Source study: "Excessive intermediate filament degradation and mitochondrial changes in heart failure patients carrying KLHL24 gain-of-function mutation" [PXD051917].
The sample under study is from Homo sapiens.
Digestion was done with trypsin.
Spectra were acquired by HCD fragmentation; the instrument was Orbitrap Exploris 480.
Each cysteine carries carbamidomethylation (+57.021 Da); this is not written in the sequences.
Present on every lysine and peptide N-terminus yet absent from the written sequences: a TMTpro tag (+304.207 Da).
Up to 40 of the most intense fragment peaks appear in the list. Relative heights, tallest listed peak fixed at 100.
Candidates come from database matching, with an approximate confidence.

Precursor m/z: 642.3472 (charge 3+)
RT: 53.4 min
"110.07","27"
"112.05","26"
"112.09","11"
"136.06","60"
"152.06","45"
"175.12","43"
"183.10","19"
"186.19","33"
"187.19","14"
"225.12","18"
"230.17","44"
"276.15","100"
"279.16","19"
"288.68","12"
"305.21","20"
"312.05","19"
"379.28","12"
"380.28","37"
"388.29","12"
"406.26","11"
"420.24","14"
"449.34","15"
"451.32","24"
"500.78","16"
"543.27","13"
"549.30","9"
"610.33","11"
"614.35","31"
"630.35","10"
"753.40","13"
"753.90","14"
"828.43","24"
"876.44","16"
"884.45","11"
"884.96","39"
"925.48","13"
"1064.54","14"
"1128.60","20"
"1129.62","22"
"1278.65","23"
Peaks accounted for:
| m/z | ion |
|---|---|
| 112.09 | Imm-R-17 |
| 175.12 | y1 |
| 288.68 | b2^2 |
| 305.21 | cleaved tag |
| 420.24 | b1 |
| 500.78 | b8^2 |
| 549.30 | b9^2 |
| 630.35 | b3-17 |
| 753.40 | y16^2 |
| 753.90 | y16^2+i |
| 828.43 | y8 |
| 925.48 | y9 |
| 1278.65 | y14 |
Possible sequences: {"DRAPGAAGPPSGQIGNR": "90%"}
Explained intensity: 24%; Protein's organism: Homo sapiens; Measured neutral mass: 1924.020 Da; Residues the ladder does not order: P4-G8, P10-N16